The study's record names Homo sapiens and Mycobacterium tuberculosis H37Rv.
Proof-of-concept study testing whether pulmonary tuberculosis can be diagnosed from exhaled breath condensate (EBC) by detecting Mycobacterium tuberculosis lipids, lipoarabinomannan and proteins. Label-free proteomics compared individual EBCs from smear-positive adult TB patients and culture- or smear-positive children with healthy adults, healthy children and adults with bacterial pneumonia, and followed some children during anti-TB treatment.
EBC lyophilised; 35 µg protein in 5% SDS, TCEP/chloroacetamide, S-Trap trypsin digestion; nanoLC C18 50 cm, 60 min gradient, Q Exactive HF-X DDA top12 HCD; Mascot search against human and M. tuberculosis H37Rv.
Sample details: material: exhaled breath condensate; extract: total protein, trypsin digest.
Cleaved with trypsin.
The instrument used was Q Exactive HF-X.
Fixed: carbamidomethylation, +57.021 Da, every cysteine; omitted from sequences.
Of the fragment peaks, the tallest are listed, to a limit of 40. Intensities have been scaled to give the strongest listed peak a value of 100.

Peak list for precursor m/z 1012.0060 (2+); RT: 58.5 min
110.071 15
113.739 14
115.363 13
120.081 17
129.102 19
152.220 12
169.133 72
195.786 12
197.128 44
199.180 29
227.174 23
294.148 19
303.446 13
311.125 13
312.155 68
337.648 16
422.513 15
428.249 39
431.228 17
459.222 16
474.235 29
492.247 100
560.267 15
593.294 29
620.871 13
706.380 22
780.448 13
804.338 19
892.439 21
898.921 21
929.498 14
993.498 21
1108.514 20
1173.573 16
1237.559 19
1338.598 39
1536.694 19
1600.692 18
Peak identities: 120.081 imm. F | 129.102 y1-H2O | 169.133 int PV-CO | 197.128 int PV | 199.180 a2 | 227.174 b2 | 294.148 y2 | 312.155 int PVD | 428.249 y4-CH4SO | 459.222 int PVDF | 474.235 y4-H2O | 492.247 y4 | 560.267 int PVDFT | 593.294 y5 | 706.380 y6 | 892.439 y8 | 898.921 y16^2+ | 993.498 y9 | 1108.514 y10 | 1237.559 y11 | 1338.598 y12 | 1536.694 y14-CH4SO | 1600.692 y14
Proposed sequence: ILPVDFTEDTGELTPTM[Oxidation]K
Posterior probability: 0.99
Mods: oxidation on M17
Precursor mass error: +5.3 ppm
Backbone bonds with an ion: 11 of 17
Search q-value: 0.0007
Protein match: Long-chain-fatty-acid--CoA ligase FadD15 (fadD15, O53521)
Taxon: Mycobacterium tuberculosis
Order not shown by the fragments: P3-V4, D5-F6, G11-E12, P15-T16, M17-K18